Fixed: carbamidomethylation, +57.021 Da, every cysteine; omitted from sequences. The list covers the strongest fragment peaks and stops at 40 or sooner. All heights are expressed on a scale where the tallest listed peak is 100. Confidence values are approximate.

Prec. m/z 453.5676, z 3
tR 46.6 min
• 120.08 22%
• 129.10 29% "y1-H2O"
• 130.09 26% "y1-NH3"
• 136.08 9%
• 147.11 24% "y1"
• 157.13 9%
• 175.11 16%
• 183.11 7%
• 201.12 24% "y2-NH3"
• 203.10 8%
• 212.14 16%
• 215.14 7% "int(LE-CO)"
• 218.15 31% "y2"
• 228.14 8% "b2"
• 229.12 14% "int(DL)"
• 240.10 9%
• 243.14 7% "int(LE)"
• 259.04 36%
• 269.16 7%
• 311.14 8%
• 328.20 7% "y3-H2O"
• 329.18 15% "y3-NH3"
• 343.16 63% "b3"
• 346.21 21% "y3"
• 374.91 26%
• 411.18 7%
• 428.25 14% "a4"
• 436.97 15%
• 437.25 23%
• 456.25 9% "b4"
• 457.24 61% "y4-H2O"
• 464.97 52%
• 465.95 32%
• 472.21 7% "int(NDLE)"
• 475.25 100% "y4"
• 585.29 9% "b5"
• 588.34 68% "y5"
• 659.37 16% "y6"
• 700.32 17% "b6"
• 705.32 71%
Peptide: LNDLEDALQ[Deamidated]QAK
Posterior probability: 99%
Other candidates: none found
Modified residues: deamidation on Q9
Formula: C57H95N15O23
Calculated monoisotopic mass: 1357.6725 Da
Mass error: +6.2 ppm
Bonds covered: 10 of 11
Protein's organism: Homo sapiens
Observed mass: 1357.681 Da
Order not fixed by the main ion series: L1-N2

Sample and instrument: The sample derives from Homo sapiens. The enzyme used for digestion was trypsin. The data were collected using HCD fragmentation.